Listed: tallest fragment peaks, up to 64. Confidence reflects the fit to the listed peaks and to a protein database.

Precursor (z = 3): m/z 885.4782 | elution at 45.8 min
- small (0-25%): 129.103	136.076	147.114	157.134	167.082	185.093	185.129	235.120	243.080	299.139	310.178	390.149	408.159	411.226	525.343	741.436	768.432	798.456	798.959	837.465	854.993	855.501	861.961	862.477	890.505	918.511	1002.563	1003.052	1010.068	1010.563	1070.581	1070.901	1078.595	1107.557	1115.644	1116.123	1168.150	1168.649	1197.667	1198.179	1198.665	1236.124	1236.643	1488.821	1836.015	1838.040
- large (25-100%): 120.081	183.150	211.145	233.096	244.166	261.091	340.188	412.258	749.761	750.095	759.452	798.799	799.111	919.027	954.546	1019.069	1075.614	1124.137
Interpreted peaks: 147.114: y1+ +K, 244.166: y2+ +P, 412.258: y4+ +PA, 525.343: y5+ +L, 759.452: y7+ +PH, 741.436: y13++, 798.456: y14++ +N, 854.993: y15++ +I, 919.027: y17++ +GA, 954.546: y18++ +A, 1019.069: y19++ +E, 1075.614: y20++ +I, 1124.137: y21++ +P, 749.761: y21+++, 1197.667: y22++ +F, 261.091: b2+ +EM, 408.159: b3+ +F, 129.103: y1-H2O+, 855.501: y8-NH3+, 1010.068: y19-H2O++, 1010.563: y19-NH3++, 243.080: b2-H2O+, 390.149: b3-H2O+, 233.096: a2+, 157.134: int AI-CO, 183.150: int PI-CO, 185.129: int AI, 211.145: int PI, 235.120: int PH, 340.188: int PIE, 411.226: int PIEA, 120.081: Imm-F, 750.095: y21+++ isotope, 798.959: y14++ isotope, 1198.179: y22++ isotope
ID: EMFPIEAGAINPENRIIPHLPAPK
Est. probability: 0.99
Modifications: none | Error: +2.9 ppm | Bond coverage: 14 of 23 | Measured neutral mass: 2653.413 Da

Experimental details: Sample: Homo sapiens. Proteins were proteolysed with trypsin. Fragmented by HCD.